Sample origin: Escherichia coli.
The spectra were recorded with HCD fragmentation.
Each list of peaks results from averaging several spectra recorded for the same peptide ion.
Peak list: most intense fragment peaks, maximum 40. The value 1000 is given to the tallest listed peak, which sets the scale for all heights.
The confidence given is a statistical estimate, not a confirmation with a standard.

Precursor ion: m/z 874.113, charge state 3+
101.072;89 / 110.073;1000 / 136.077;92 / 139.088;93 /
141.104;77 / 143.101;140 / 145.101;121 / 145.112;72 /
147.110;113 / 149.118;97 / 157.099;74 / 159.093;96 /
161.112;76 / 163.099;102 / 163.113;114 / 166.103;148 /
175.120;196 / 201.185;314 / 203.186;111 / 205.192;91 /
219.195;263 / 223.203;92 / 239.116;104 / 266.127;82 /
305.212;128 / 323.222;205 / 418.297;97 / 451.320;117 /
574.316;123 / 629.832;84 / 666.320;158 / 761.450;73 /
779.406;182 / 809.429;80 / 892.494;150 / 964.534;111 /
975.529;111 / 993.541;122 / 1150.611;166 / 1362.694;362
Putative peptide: (itraq8)-SNC(cam)LITHQPDWGSLQIQYR, fairly confident
PTMs: an iTRAQ 8-plex tag on the N-terminus and carbamidomethylation on C3 | Calculated monoisotopic mass: 2619.3171 Da | Source protein: NADPH-dependent 7-cyano-7-deazaguanine reductase (queF, Q46920) | Position in protein: 188-206 | Organism: Escherichia coli
Peak assignments:
101.072;89 immonium Q / 110.073;1000 immonium H / 136.077;92 immonium Y / 139.088;93 ? /
141.104;77 ? / 143.101;140 ? / 145.101;121 ? / 145.112;72 ? /
147.110;113 ? / 149.118;97 ? / 157.099;74 ? / 159.093;96 immonium W /
161.112;76 ? / 163.099;102 ? / 163.113;114 ? / 166.103;148 ? /
175.120;196 y1 / 201.185;314 ? / 203.186;111 ? / 205.192;91 ? /
219.195;263 ? / 223.203;92 ? / 239.116;104 int TH / 266.127;82 int HQ /
305.212;128 tag ion / 323.222;205 ? / 418.297;97 ? / 451.320;117 ? /
574.316;123 ? / 629.832;84 b8^2+ / 666.320;158 b3 / 761.450;73 ? /
779.406;182 b4 / 809.429;80 ? / 892.494;150 b5 / 964.534;111 y8 /
975.529;111 b6-H2O / 993.541;122 b6 / 1150.611;166 y9 / 1362.694;362 y11